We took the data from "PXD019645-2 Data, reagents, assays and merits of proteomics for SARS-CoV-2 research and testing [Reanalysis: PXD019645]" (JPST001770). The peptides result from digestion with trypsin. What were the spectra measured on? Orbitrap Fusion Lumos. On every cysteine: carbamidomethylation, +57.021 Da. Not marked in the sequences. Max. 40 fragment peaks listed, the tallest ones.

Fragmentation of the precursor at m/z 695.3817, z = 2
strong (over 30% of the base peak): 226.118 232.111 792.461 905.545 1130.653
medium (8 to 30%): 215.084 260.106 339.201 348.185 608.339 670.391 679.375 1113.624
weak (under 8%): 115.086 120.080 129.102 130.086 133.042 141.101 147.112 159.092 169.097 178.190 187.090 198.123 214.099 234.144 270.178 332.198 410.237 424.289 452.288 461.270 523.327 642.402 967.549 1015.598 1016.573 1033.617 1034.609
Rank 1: CVPQIIAFLNSK
Estimated probability: 0.99
Modifications: only the fixed ones | Formula: C63H104N16O17S | Precursor error: +0.2 ppm | Share of listed intensity explained: 86% | Cleavages seen: 9 of 11
Peak assignments: 120.080 imm. F | 129.102 y1-18 | 130.086 y1-17 | 133.042 a1 | 147.112 y1 | 198.123 internal-PQ-28 | 226.118 internal-PQ | 232.111 a2 | 234.144 y2 | 260.106 b2 | 332.198 internal-IAF | 339.201 internal-PQI | 348.185 y3 | 452.288 internal-PQII | 461.270 y4 | 608.339 y5 | 670.391 internal-PQIIAF | 679.375 y6 | 792.461 y7 | 905.545 y8 | 1015.598 y9-18 | 1016.573 y9-17 | 1113.624 y10-17 | 1130.653 y10